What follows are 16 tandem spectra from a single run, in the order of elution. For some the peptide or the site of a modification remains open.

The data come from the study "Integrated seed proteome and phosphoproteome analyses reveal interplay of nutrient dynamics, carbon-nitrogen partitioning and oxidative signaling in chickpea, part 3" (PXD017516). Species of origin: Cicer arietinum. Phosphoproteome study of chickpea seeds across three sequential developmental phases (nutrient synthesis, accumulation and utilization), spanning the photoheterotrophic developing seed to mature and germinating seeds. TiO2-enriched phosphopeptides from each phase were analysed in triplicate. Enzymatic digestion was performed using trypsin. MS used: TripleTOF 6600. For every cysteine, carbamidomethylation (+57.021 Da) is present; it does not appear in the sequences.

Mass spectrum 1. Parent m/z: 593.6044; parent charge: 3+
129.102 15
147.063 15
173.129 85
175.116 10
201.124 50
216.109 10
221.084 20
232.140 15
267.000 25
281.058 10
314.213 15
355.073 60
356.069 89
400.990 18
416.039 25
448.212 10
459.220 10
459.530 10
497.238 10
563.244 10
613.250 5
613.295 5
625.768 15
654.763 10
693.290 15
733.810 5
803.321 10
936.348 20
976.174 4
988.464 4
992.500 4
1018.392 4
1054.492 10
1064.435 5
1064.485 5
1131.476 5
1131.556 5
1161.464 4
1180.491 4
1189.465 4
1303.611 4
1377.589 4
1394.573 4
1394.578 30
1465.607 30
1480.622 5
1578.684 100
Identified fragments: 175.12: y1, 232.14: y2, 448.21: y4, 563.24: y5, 936.35: y8, 1064.44: y9, 625.77: y11^2, 1394.57: y13, 1465.61: y14, 1578.68: y15, 201.12: b2, 314.21: b3, 803.32: y7-H2O, 1161.46: y10-H2O, 173.13: a2
Call: TVLASGADKDEEDSEGR
Conf.: 99%
Alternatives: none close
Modifications: none | Explained intensity: 46% | Protein match: Ankyrin repeat domain-containing protein 2A-like (LOC101510709, A0A1S2Y5K1)

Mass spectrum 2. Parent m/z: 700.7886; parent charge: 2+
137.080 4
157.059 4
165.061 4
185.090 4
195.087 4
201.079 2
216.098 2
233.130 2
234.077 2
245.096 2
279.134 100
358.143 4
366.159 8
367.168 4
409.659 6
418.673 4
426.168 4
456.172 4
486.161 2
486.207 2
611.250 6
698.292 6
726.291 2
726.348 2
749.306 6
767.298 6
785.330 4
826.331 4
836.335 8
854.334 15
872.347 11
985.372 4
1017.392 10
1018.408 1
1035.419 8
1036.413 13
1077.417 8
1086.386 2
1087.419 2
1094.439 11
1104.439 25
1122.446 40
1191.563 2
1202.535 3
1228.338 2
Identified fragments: -
Call: none found

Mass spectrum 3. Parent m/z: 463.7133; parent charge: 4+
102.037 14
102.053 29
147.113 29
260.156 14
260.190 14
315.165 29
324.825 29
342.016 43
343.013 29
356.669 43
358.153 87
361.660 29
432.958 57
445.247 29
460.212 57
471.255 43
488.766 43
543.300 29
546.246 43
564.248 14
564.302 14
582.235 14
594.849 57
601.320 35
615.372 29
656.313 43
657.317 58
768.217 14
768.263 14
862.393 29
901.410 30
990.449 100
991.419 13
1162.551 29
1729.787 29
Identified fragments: -
Call: not identified

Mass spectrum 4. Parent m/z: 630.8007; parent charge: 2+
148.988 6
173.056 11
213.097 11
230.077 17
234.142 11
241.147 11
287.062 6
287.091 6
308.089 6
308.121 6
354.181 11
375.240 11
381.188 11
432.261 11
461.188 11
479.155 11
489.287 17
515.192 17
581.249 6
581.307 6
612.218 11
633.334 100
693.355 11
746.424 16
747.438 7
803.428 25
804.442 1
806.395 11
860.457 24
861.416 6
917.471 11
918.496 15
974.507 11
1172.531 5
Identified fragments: 746.42: y8, 803.43: y9, 860.46: y10, 917.47: y11, 974.51: y12, 515.19: b6
Call: [Acetyl]-M[Oxidation]PGGGGGSSGIGIR
Conf.: 70%
Alternatives: [Acetyl]-MP[Oxidation]GGGGGSSGIGIR (confidence 5%)
These differ only in where the modification sits.

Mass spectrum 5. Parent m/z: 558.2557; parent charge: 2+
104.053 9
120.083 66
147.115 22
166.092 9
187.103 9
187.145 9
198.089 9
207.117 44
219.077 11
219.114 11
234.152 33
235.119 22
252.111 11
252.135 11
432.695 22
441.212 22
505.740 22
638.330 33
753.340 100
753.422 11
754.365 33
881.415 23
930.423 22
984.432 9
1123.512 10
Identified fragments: 147.12: y1, 638.33: y6, 881.42: y8, 441.21: y8^2, 432.70: y8-NH3^2, 505.74: y9-H2O^2, 207.12: a2, 104.05: Imm-M, 120.08: Imm-F
Call: SFQDSMSVSK
Conf.: 90%
Alternatives: none close
Modifications: none | Explained intensity: 45% | Protein match: Glycylpeptide N-tetradecanoyltransferase (LOC101508948, A0A1S2Z1R0)

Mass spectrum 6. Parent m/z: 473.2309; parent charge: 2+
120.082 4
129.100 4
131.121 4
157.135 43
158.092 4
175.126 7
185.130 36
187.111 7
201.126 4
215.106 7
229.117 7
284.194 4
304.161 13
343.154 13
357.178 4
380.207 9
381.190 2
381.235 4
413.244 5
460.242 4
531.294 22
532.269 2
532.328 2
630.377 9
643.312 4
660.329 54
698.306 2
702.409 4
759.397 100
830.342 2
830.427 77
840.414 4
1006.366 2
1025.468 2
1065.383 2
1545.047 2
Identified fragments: 304.16: y2, 531.29: y4, 660.33: y5, 830.43: y7, 229.12: b2, 158.09: y1-NH3, 201.13: a2, 357.18: internal ELN
Call: DIGELNER
Conf.: 50%
Alternatives: none close

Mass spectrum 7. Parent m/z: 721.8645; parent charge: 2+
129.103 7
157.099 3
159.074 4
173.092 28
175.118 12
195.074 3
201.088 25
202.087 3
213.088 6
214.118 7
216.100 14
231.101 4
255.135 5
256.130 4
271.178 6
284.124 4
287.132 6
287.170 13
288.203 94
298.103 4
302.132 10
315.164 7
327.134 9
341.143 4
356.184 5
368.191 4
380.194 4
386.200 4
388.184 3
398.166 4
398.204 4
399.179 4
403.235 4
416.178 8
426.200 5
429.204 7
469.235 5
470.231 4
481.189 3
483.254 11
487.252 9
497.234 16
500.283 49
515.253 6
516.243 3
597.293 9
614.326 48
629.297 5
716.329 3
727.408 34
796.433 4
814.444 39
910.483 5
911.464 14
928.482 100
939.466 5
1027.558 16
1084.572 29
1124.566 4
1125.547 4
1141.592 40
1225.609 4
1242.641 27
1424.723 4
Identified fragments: 175.12: y1, 288.20: y2, 403.24: y3, 500.28: y4, 614.33: y5, 727.41: y6, 814.44: y7, 928.48: y8, 1027.56: y9, 1084.57: y10, 1141.59: y11, 1242.64: y12, 201.09: b2, 302.13: b3, 416.18: b5, 515.25: b6, 629.30: b7, 716.33: b8, 271.18: y2-NH3, 386.20: y3-NH3, 483.25: y4-NH3, 597.29: y5-NH3, 796.43: y7-H2O, 910.48: y8-H2O, 911.46: y8-NH3, 1124.57: y11-NH3, 1225.61: y12-NH3, 284.12: b3-H2O, 341.14: b4-H2O, 398.17: b5-H2O, 497.23: b6-H2O, 173.09: a2, 388.18: a5, 487.25: a6, 129.10: internal GV-CO, 157.10: internal GV, 213.09: internal PD, 214.12: internal VN, 216.10: internal TGG, 315.16: internal NSI
Call: AETGGVNSINPDIR
Conf.: 99%
Alternatives: none close
Modifications: none | Explained intensity: 86% | Protein match: CDGSH iron-sulfur domain-containing protein NEET (LOC101503650, A0A1S2YKU0)

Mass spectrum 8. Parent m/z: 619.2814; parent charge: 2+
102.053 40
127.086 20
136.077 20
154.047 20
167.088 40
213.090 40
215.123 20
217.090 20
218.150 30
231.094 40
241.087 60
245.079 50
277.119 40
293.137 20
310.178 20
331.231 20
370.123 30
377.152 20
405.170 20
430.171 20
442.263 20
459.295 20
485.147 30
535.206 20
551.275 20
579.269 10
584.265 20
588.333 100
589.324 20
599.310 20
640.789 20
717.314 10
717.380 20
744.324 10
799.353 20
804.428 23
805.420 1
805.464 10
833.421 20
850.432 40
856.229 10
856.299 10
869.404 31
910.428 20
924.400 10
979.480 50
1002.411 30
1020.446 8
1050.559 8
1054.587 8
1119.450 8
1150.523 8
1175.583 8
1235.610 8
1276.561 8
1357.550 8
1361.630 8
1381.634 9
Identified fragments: 218.15: y2, 331.23: y3, 459.30: y4, 588.33: y5, 850.43: y7, 979.48: y8, 442.26: y4-NH3, 717.38: y6-H2O, 241.09: b2-H2O, 370.12: b3-H2O, 485.15: b4-H2O, 1002.41: b8-H2O, 102.05: a1, 231.09: a2, 245.08: internal ED, 277.12: internal FE
Call: EEEDFEQLAK
Conf.: 95%
Alternatives: none close
Modifications: none | Explained intensity: 48% | Protein match: adenylyl-sulfate reductase (glutathione) (LOC101505158, A0A1S2XAA9)

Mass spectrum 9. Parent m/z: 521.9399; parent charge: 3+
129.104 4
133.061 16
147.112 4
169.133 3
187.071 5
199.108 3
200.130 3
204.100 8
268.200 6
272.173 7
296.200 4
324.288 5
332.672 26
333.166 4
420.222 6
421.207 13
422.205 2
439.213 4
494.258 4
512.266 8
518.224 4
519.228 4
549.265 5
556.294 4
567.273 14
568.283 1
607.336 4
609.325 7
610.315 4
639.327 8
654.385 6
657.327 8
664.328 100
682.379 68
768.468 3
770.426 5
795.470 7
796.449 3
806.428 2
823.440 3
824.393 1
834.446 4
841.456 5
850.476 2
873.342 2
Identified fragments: -
Call: no confident match

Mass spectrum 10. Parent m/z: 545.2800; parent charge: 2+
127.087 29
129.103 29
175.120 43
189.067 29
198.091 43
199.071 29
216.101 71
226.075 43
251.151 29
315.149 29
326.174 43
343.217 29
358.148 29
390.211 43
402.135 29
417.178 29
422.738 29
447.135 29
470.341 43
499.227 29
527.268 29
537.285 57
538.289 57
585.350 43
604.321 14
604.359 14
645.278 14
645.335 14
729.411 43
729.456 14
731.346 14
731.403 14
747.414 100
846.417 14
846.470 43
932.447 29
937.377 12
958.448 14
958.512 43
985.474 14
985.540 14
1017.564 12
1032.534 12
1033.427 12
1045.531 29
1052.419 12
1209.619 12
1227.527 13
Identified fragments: 175.12: y1, 390.21: y3, 537.29: y4, 747.41: y6, 422.74: y7^2, 958.51: y9, 189.07: b2, 729.41: y6-H2O
Call: MGGPPLFSQR
Conf.: 95%
Alternatives: none close
Modifications: none | Explained intensity: 27% | Protein match: Two-on-two hemoglobin-3 (LOC101502758, A0A1S2Y2Y3)

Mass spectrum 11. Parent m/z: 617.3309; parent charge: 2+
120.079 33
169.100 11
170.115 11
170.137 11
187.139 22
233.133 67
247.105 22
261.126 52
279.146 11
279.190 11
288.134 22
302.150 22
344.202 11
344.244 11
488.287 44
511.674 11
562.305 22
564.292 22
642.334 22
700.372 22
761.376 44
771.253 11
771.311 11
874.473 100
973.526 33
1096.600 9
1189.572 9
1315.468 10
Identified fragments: 488.29: y4, 761.38: y7, 874.47: y8, 973.53: y9, 261.13: b2, 233.13: a2, 120.08: Imm-F
Call: M[Oxidation]LVIGSEPPFK
Conf.: 90%
Alternatives: none close
Modifications: oxidation on M1 | Explained intensity: 54% | Protein match: Elongation factor 1-gamma (LOC101496237, A0A1S2X984)

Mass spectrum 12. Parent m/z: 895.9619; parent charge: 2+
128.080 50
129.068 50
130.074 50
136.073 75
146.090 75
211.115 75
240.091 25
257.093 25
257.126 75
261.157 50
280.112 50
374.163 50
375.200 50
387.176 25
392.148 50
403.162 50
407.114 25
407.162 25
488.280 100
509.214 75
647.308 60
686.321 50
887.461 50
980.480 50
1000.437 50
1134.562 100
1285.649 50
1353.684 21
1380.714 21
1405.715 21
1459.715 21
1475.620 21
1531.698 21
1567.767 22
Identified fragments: 261.16: y2, 375.20: y3, 488.28: y4, 257.13: b2, 1285.65: b10-H2O, 887.46: prec-NH3^2, 136.07: Imm-Y
Call: QQWTINQQYIINNK
Conf.: 45%
Alternatives: none close

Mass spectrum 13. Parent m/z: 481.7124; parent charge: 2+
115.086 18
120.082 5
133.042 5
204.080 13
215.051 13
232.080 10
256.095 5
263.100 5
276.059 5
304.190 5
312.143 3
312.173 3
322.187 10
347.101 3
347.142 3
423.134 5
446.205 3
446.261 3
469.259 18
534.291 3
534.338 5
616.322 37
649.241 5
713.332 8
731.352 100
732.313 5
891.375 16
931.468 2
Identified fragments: 322.19: y2, 469.26: y3, 616.32: y4, 731.35: y5, 891.38: y6, 347.10: b3, 713.33: y5-H2O, 204.08: a2, 263.10: internal DF, 423.13: internal CDF, 120.08: Imm-F, 133.04: Imm-C(cam)
Call: ACDFFFR
Conf.: 99%
Alternatives: none close
Modifications: only the fixed ones | Explained intensity: 71% | Protein match: Exocyst complex component (LOC101515642, A0A1S3E3D5)

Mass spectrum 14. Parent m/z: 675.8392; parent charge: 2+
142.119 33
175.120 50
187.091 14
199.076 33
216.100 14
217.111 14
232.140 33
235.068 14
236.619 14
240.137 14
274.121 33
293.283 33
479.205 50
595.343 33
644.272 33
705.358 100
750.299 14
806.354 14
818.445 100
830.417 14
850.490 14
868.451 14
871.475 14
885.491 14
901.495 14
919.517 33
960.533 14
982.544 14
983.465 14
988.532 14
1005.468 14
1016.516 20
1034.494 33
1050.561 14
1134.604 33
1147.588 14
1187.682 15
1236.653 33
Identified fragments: 175.12: y1, 232.14: y2, 705.36: y6, 818.45: y7, 919.52: y8, 1134.60: y10, 901.50: y8-H2O, 1016.52: y9-NH3
Call: DTTNTLSSWIGR
Conf.: 70%
Alternatives: none close

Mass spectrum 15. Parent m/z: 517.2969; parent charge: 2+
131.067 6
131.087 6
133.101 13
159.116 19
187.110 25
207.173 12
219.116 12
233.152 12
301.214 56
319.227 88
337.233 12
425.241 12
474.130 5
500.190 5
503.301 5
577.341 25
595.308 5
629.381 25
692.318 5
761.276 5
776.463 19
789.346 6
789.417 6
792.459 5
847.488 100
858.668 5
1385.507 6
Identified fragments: 629.38: y5, 776.46: y6, 847.49: y7, 187.11: b2
Call: SVAFLPMLR
Conf.: 55%
Alternatives: none close

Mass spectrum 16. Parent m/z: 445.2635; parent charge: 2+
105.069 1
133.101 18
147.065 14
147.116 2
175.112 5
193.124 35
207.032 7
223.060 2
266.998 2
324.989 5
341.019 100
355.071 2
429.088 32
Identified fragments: -
Call: no peptide assigned